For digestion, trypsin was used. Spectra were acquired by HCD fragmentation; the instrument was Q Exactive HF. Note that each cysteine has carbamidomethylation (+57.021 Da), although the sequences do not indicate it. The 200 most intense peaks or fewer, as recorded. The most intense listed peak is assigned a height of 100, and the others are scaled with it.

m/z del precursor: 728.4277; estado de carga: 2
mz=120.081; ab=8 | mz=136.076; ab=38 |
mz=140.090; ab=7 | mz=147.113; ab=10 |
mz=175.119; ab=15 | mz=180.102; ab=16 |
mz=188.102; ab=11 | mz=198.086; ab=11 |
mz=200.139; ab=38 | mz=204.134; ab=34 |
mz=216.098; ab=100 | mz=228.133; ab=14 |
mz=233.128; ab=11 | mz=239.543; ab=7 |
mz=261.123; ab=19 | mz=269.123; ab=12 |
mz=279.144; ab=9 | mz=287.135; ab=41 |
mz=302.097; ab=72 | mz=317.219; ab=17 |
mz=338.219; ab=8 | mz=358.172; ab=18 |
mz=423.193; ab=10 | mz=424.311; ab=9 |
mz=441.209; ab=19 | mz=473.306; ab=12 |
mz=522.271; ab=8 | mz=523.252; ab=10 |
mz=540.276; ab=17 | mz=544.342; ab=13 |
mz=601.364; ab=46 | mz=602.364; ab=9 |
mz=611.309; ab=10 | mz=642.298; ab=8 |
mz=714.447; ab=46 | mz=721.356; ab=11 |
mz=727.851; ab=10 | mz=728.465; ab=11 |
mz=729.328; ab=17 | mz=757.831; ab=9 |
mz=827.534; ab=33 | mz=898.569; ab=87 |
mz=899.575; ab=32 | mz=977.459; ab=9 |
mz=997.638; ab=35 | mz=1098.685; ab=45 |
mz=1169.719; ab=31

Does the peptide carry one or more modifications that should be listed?
No, there is none to report.

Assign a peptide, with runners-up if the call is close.
NTAATVAIIGAGVIGK
Est. probability: 99%

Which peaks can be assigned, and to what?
{"147.113": "y1", "188.102": "a2", "198.086": "b2-H2O", "204.134": "y2", "216.098": "b2", "228.133": "internal-AGV", "269.123": "b3-H2O", "287.135": "b3", "317.219": "y3", "358.172": "b4", "441.209": "b5-H2O", "473.306": "y5", "540.276": "b6-H2O", "544.342": "y6", "601.364": "y7", "602.364": "y7 13C", "611.309": "b7-H2O", "714.447": "y8", "827.534": "y9", "898.569": "y10", "899.575": "y10 13C", "997.638": "y11", "1098.685": "y12", "1169.719": "y13"}

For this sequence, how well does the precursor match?
The computed m/z is 728.4301; the error is therefore -3.3 ppm.

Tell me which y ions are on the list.
y1, y2, y3, y5, y6, y7, y8, y9, y10, y11, y12 and y13.